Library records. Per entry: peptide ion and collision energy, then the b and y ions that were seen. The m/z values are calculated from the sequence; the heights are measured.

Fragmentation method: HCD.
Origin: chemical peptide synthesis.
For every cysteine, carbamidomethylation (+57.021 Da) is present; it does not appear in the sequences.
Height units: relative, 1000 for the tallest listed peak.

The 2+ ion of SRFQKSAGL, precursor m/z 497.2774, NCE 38
m/z=132.102 rel_int=938 ion=y1
m/z=189.123 rel_int=935 ion=y2
m/z=244.140 rel_int=383 ion=b2
m/z=260.160 rel_int=95 ion=y3
m/z=367.701 rel_int=512 ion=b6++
m/z=391.209 rel_int=402 ion=b3
m/z=403.219 rel_int=291 ion=b7++
m/z=431.730 rel_int=60 ion=b8++
m/z=475.287 rel_int=134 ion=y5
m/z=519.267 rel_int=1000 ion=b4
m/z=647.362 rel_int=944 ion=b5
m/z=734.394 rel_int=202 ion=b6
m/z=805.432 rel_int=173 ion=b7
m/z=862.453 rel_int=136 ion=b8

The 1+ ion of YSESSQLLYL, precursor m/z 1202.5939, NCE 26
m/z=251.103 rel_int=27 ion=b2
m/z=295.165 rel_int=61 ion=y2
m/z=380.145 rel_int=33 ion=b3
m/z=408.249 rel_int=32 ion=y3
m/z=467.177 rel_int=114 ion=b4
m/z=554.209 rel_int=38 ion=b5
m/z=649.392 rel_int=71 ion=y5
m/z=682.268 rel_int=294 ion=b6
m/z=795.352 rel_int=930 ion=b7
m/z=908.436 rel_int=1000 ion=b8
m/z=1071.499 rel_int=513 ion=b9

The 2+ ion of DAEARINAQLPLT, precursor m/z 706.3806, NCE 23
m/z=120.066 rel_int=9 ion=y1
m/z=187.071 rel_int=7 ion=b2
m/z=233.150 rel_int=19 ion=y2
m/z=316.114 rel_int=9 ion=b3
m/z=330.202 rel_int=1000 ion=y3
m/z=387.151 rel_int=3 ion=b4
m/z=421.212 rel_int=8 ion=b8++
m/z=443.286 rel_int=137 ion=y4
m/z=485.241 rel_int=97 ion=b9++
m/z=541.783 rel_int=189 ion=b10++
m/z=543.252 rel_int=16 ion=b5
m/z=571.345 rel_int=12 ion=y5
m/z=590.309 rel_int=179 ion=b11++
m/z=642.382 rel_int=12 ion=y6
m/z=646.852 rel_int=53 ion=b12++
m/z=656.336 rel_int=20 ion=b6
m/z=756.425 rel_int=8 ion=y7
m/z=770.379 rel_int=33 ion=b7
m/z=841.416 rel_int=37 ion=b8
m/z=869.509 rel_int=3 ion=y8
m/z=969.475 rel_int=200 ion=b9
m/z=1025.610 rel_int=3 ion=y9
m/z=1082.559 rel_int=925 ion=b10
m/z=1096.647 rel_int=4 ion=y10

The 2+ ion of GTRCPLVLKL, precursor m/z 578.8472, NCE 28
m/z=132.102 rel_int=87 ion=y1
m/z=260.197 rel_int=286 ion=y2
m/z=343.176 rel_int=43 ion=b6++
m/z=373.281 rel_int=92 ion=y3
m/z=392.710 rel_int=71 ion=b7++
m/z=449.252 rel_int=60 ion=b8++
m/z=513.300 rel_int=86 ion=b9++
m/z=685.345 rel_int=147 ion=b6
m/z=784.413 rel_int=657 ion=b7
m/z=897.497 rel_int=1000 ion=b8

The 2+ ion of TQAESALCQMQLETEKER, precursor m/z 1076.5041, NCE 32
m/z=175.119 rel_int=344 ion=y1
m/z=230.114 rel_int=1000 ion=b2
m/z=301.151 rel_int=583 ion=b3
m/z=304.162 rel_int=89 ion=y2
m/z=430.193 rel_int=147 ion=b4
m/z=432.257 rel_int=448 ion=y3
m/z=517.225 rel_int=156 ion=b5
m/z=561.299 rel_int=134 ion=y4
m/z=588.262 rel_int=323 ion=b6
m/z=662.347 rel_int=549 ion=y5
m/z=701.346 rel_int=133 ion=b7
m/z=782.877 rel_int=100 ion=y12++
m/z=791.389 rel_int=458 ion=y6
m/z=818.395 rel_int=256 ion=y13++
m/z=861.911 rel_int=520 ion=y14++
m/z=904.473 rel_int=651 ion=y7
m/z=926.432 rel_int=351 ion=y15++
m/z=961.951 rel_int=650 ion=y16++
m/z=1032.532 rel_int=776 ion=y8
m/z=1163.573 rel_int=724 ion=y9
m/z=1291.631 rel_int=438 ion=y10
m/z=1451.662 rel_int=901 ion=y11
m/z=1564.746 rel_int=460 ion=y12
m/z=1635.783 rel_int=99 ion=y13

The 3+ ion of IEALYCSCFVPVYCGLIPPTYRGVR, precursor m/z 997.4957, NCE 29
m/z=175.119 rel_int=38 ion=y1
m/z=243.134 rel_int=88 ion=b2
m/z=314.171 rel_int=179 ion=b3
m/z=427.255 rel_int=29 ion=b4
m/z=473.267 rel_int=93 ion=y8++
m/z=874.469 rel_int=151 ion=y15++
m/z=924.003 rel_int=34 ion=y16++
m/z=997.538 rel_int=1000 ion=y17++
m/z=1077.553 rel_int=52 ion=y18++
m/z=1121.069 rel_int=160 ion=y19++
m/z=1201.084 rel_int=176 ion=y20++
m/z=1282.616 rel_int=161 ion=y21++
m/z=1339.158 rel_int=32 ion=y22++
m/z=1374.677 rel_int=30 ion=y23++

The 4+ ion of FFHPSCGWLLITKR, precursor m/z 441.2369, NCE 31
m/z=175.119 rel_int=316 ion=y1
m/z=259.176 rel_int=105 ion=y4++
m/z=303.214 rel_int=106 ion=y2
m/z=308.648 rel_int=23 ion=b5++
m/z=315.719 rel_int=126 ion=y5++
m/z=372.261 rel_int=103 ion=y6++
m/z=404.262 rel_int=775 ion=y3
m/z=432.203 rel_int=274 ion=b3
m/z=444.248 rel_int=46 ion=y11+++
m/z=465.300 rel_int=51 ion=y7++
m/z=489.934 rel_int=35 ion=y12+++
m/z=493.811 rel_int=91 ion=y8++
m/z=510.213 rel_int=89 ion=b8++
m/z=517.346 rel_int=1000 ion=y4
m/z=538.957 rel_int=48 ion=y13+++
m/z=566.755 rel_int=27 ion=b9++
m/z=573.826 rel_int=94 ion=y9++
m/z=616.288 rel_int=31 ion=b5
m/z=617.342 rel_int=87 ion=y10++
m/z=630.430 rel_int=728 ion=y5
m/z=665.869 rel_int=425 ion=y11++
m/z=734.398 rel_int=21 ion=y12++
m/z=743.514 rel_int=247 ion=y6
m/z=776.318 rel_int=22 ion=b6
m/z=833.340 rel_int=149 ion=b7
m/z=986.615 rel_int=53 ion=y8
m/z=1019.419 rel_int=195 ion=b8
m/z=1132.503 rel_int=54 ion=b9
m/z=1146.645 rel_int=29 ion=y9
m/z=1233.677 rel_int=34 ion=y10

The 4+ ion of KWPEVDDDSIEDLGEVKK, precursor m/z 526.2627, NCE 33
m/z=147.113 rel_int=250 ion=y1
m/z=271.142 rel_int=53 ion=b4++
m/z=275.208 rel_int=233 ion=y2
m/z=280.674 rel_int=23 ion=y5++
m/z=315.182 rel_int=211 ion=b2
m/z=320.676 rel_int=7 ion=b5++
m/z=337.216 rel_int=76 ion=y6++
m/z=344.197 rel_int=20 ion=y9+++
m/z=373.208 rel_int=10 ion=y10+++
m/z=374.276 rel_int=184 ion=y3
m/z=378.190 rel_int=17 ion=b6++
m/z=394.729 rel_int=40 ion=y7++
m/z=412.234 rel_int=130 ion=b3
m/z=459.251 rel_int=223 ion=y8++
m/z=503.319 rel_int=55 ion=y4
m/z=515.793 rel_int=225 ion=y9++
m/z=541.277 rel_int=1000 ion=b4
m/z=559.309 rel_int=319 ion=y10++
m/z=560.340 rel_int=413 ion=y5
m/z=596.623 rel_int=18 ion=y16+++
m/z=616.822 rel_int=247 ion=y11++
m/z=640.345 rel_int=149 ion=b5
m/z=673.424 rel_int=252 ion=y6
m/z=674.336 rel_int=200 ion=y12++
m/z=731.849 rel_int=325 ion=y13++
m/z=755.372 rel_int=66 ion=b6
m/z=781.383 rel_int=26 ion=y14++
m/z=788.451 rel_int=302 ion=y7
m/z=870.399 rel_int=17 ion=b7
m/z=917.494 rel_int=469 ion=y8
m/z=985.426 rel_int=21 ion=b8
m/z=1030.578 rel_int=84 ion=y9
m/z=1072.458 rel_int=14 ion=b9
m/z=1117.610 rel_int=34 ion=y10
m/z=1232.637 rel_int=9 ion=y11

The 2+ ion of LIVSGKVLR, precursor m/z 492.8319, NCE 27
m/z=175.119 rel_int=238 ion=y1
m/z=227.175 rel_int=454 ion=b2
m/z=326.244 rel_int=72 ion=b3
m/z=330.214 rel_int=95 ion=y6++
m/z=379.748 rel_int=790 ion=y7++
m/z=436.290 rel_int=233 ion=y8++
m/z=572.388 rel_int=153 ion=y5
m/z=659.420 rel_int=571 ion=y6
m/z=758.488 rel_int=1000 ion=y7